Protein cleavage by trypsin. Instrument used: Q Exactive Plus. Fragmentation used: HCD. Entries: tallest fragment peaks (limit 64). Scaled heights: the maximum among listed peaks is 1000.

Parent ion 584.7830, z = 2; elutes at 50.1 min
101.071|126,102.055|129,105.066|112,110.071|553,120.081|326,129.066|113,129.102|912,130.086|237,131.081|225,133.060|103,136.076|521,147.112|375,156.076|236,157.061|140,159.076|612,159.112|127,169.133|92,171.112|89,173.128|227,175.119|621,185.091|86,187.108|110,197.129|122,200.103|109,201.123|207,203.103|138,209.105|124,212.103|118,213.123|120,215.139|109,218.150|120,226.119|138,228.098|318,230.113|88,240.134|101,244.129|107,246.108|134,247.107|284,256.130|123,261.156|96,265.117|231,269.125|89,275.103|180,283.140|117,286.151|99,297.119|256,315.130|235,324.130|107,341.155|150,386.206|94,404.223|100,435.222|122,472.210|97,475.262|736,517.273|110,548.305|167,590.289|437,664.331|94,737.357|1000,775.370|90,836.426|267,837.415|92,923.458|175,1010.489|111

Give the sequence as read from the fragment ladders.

Precursor record: m/z 584.7830 | charge 2+ | neutral mass 1167.551 Da.

y ladder as read from the C-terminus, with water plus a proton (19.018) as the base:
y1 175.119: +156.101 = R
y3 404.223: +229.104 = a gap that fits Q + T (order open)
y4 475.262: +71.039 = A
y5 590.289: +115.027 = D
y6 737.357: +147.068 = F
y7 836.426: +99.069 = V
y8 923.458: +87.032 = S
y9 1010.489: +87.031 = S
Remainder from the last y ion to MH+: 158.07 = a gap that fits A + S, or G + T (order open)

Here is the b series, read from the N-terminus and starting from a proton (1.007):
b2 159.076: +158.069 = a gap that fits A + S, or G + T (order open)
b3 246.108: +87.032 = S

What the steps support is [158.069 Da]SSVFDA[229.104 Da]R; they leave the rest open.

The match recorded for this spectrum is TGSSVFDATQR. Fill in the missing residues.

TG accounts for the 158.069 gap (calc. 158.069).
TQ accounts for the 229.104 gap (calc. 229.106).
Peptide mass: 1167.552 Da (calculated).

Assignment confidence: firm, 99%
Assignments:
m/z 175.119: y1
m/z 404.223: y3
m/z 475.262: y4
m/z 590.289: y5
m/z 737.357: y6
m/z 836.426: y7
m/z 923.458: y8
m/z 1010.489: y9
m/z 159.076: b2
m/z 246.108: b3
m/z 286.151: y2-NH3
m/z 228.098: b3-H2O
m/z 315.130: b4-H2O
m/z 131.081: a2
m/z 101.071: imm(Q)
m/z 120.081: imm(F)